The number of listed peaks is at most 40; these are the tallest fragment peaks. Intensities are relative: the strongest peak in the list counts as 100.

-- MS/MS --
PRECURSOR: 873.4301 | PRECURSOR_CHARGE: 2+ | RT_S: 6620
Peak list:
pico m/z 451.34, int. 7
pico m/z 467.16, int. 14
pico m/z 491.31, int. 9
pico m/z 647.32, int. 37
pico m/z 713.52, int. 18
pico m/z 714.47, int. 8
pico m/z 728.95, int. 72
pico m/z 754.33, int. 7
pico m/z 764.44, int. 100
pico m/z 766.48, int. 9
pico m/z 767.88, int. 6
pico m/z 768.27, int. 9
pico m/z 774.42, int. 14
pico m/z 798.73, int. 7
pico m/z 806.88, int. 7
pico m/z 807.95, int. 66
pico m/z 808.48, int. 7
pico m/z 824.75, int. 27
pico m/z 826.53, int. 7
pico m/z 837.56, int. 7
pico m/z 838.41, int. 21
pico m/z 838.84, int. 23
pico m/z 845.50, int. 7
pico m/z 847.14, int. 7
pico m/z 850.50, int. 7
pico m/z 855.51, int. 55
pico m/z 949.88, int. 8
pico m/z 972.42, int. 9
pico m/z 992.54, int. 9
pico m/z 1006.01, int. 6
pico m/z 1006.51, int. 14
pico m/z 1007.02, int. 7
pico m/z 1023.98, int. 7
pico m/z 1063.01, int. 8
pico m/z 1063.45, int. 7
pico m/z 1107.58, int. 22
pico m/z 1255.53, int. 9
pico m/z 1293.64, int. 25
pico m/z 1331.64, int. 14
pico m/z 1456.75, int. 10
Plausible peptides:
1) [TMTpro]-GEPWFADWYASL (good)
Modifications: a TMTpro tag on the N-terminus
Chemical formula: C79[13C]7H113N15[15N]2O22
Monoisotopic mass: 1744.8422 Da
Precursor mass error: +2.0 ppm
Explained intensity: 16%
Organism: Streptomyces formicae
Order not shown by the fragments: G1-E2, P3-W4, F5-A6, A10-L12
Peak labels:
754.33	y6
972.42	y8
1255.53	y10
491.31	b2
774.42	b4
992.54	b6
1107.58	b7
1293.64	b8
1456.75	b9

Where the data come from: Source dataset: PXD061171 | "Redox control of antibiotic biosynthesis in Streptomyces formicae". The sample derives from Streptomyces formicae. Experimental condition: material: whole-cell biomass; medium: SFM agar; time: 5 days growth. Protease: trypsin. Which instrument and fragmentation? Orbitrap Eclipse and CID. MS2 resolution: low (0.5 m/z tolerance).